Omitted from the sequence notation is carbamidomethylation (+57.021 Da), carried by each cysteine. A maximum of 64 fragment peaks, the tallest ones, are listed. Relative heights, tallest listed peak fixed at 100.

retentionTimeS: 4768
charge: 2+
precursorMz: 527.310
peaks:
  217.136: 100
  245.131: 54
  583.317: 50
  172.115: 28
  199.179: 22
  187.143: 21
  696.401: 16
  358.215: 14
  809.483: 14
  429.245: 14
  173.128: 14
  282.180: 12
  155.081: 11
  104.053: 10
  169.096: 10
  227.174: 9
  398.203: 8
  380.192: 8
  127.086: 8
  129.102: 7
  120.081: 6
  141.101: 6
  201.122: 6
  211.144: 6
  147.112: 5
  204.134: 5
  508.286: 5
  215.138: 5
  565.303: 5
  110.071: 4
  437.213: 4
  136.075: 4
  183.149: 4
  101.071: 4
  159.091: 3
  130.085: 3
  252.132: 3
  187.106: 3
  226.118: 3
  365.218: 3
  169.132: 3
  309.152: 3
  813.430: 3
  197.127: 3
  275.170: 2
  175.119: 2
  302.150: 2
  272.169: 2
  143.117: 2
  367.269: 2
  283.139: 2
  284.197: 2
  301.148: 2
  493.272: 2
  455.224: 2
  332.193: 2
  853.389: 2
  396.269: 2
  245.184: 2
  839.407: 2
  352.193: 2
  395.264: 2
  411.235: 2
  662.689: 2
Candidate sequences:
1. MILIGPPGAGK, confident
PTMs: none
Molecular formula: C48H84N12O12S
Theoretical neutral mass: 1052.6052 Da
Matched intensity: 66%
Protein: Adenylate kinase (ADK1, A0AAV5QXF8)
Observed mass: 1052.605 Da
Residues the ladder does not order: M1-I2, G5-P6
Peak assignments:
147.112  y1
204.134  y2
275.170  y3
332.193  y4
429.245  y5
583.317  y7
696.401  y8
809.483  y9
245.131  b2
358.215  b3
129.102  y1-H2O
130.085  y1-NH3
187.106  y2-NH3
217.136  a2
127.086  internal GP-CO
155.081  internal GP
199.179  internal IL-CO
226.118  internal PGA
227.174  internal IL
252.132  internal GPP
283.139  internal PGAG
284.197  internal LIG
309.152  internal GPPG
365.218  internal IGPP
380.192  internal PPGAG
104.053  Imm-M

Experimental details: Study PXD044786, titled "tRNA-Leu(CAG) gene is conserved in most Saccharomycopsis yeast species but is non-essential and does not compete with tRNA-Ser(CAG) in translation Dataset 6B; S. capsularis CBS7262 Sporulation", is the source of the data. The specimen is from Saccharomycopsis capsularis. Proteins were digested with trypsin. Setup: Q Exactive, HCD.